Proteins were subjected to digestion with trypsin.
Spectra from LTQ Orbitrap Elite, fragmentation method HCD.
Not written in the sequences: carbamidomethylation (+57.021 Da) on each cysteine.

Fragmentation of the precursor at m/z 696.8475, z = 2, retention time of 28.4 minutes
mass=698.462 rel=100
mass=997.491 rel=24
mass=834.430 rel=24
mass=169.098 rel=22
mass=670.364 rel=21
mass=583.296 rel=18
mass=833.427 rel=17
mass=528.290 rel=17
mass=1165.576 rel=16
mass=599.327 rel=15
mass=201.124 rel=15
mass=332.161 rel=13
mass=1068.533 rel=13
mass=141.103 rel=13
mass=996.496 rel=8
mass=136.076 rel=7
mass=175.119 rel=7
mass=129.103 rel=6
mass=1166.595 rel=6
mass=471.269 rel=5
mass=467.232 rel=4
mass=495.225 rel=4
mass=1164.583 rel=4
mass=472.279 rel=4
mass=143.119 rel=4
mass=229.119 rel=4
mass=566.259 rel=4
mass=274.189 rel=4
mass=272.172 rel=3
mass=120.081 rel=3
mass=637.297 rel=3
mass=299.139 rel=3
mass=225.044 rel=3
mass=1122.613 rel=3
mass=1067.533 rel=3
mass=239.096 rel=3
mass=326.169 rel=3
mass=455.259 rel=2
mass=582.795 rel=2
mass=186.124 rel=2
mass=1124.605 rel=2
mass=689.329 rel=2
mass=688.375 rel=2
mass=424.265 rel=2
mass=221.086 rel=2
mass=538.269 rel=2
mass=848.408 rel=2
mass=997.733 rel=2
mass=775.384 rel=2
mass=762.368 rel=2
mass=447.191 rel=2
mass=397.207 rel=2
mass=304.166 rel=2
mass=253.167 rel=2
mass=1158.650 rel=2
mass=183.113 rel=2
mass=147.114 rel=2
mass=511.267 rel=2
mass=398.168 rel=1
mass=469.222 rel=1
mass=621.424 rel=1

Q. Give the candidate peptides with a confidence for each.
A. DIPAYYAAGPAQR 99%

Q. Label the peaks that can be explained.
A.
- 175.119: y1
- 471.269: y4
- 528.290: y5
- 599.327: y6
- 670.364: y7
- 833.427: y8
- 996.496: y9
- 1067.533: y10
- 1164.583: y11
- 582.795: y11++
- 229.119: b2
- 326.169: b3
- 397.207: b4
- 511.267: y5-NH3
- 201.124: a2
- 332.161: int PAY
- 495.225: int PAYY
- 566.259: int PAYYA
- 637.297: int PAYYAA
- 136.076: imm Y

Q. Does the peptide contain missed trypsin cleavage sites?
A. No missed sites.

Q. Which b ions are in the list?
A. b2, b3 and b4.